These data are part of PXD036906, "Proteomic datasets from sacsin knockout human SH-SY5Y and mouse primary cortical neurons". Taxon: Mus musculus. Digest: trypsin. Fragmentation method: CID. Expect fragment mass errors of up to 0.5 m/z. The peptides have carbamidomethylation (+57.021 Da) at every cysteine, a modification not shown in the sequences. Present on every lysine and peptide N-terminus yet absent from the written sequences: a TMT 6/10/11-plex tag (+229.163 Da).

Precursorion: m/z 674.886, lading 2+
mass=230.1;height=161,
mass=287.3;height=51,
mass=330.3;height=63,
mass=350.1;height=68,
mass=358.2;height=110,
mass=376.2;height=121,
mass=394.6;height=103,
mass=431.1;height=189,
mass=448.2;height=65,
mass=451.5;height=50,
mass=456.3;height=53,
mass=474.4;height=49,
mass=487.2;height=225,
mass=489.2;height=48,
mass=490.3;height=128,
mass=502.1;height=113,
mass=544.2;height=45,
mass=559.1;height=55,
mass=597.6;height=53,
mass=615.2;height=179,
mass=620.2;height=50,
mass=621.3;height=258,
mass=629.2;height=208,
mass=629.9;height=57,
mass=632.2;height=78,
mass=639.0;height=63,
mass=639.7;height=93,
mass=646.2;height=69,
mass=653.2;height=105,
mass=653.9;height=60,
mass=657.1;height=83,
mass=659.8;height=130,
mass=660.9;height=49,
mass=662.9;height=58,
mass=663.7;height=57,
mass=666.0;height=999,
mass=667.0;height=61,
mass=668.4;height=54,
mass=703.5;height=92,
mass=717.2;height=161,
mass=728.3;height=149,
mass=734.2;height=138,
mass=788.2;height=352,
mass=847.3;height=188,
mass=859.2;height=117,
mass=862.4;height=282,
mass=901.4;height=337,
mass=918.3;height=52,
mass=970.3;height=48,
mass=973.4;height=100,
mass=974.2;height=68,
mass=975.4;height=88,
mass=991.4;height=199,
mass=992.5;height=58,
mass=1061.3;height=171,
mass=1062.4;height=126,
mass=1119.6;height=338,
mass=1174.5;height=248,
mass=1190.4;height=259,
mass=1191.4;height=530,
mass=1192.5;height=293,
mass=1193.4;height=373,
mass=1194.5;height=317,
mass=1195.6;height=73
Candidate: QEQLMNK
Chance of being right: 99%
Modifications: only the fixed ones | Elemental formula: C52[13C]8H103N13[15N]2O17S | Backbone bonds with an ion: 6 of 6 | Source protein: Small ribosomal subunit protein uS15m (Mrps15, Q9DC71) | Order not shown by the fragments: none
Interpreted peaks: {"y1": 376.2, "y2": 490.3, "y3": 621.3, "y4": 734.2, "y5": 862.4, "y6": 991.4, "b2": 487.2, "b3": 615.2, "b4": 728.3, "b6": 973.4, "b1 or y1-H2O": 358.2, "parent-H2O²⁺": 666.0, "b6 M+1": 974.2, "y6 M+1": 992.5}